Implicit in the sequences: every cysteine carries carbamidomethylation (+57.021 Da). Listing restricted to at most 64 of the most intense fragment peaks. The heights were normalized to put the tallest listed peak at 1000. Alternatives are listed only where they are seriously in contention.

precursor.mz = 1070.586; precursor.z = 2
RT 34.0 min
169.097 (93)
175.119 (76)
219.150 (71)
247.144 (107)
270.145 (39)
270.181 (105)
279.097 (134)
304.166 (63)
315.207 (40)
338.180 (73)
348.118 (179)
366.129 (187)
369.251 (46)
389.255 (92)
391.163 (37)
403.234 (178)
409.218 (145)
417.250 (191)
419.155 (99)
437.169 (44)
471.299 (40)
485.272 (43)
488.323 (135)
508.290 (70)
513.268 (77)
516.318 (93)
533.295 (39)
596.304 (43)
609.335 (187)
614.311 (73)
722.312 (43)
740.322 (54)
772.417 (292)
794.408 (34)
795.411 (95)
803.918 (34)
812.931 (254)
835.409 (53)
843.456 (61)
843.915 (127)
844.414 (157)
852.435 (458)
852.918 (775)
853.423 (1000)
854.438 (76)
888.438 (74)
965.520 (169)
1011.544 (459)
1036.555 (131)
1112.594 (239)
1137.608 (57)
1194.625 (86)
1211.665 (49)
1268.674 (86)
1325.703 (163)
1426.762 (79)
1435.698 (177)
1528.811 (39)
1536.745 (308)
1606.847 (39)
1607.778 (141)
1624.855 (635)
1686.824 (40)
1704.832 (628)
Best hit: unassigned
Measured neutral mass: 2139.157 Da

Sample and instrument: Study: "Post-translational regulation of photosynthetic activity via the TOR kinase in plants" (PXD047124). The biological source of the sample is Nicotiana benthamiana. The protein sample was treated with trypsin for digestion. Acquisition: HCD on Q Exactive.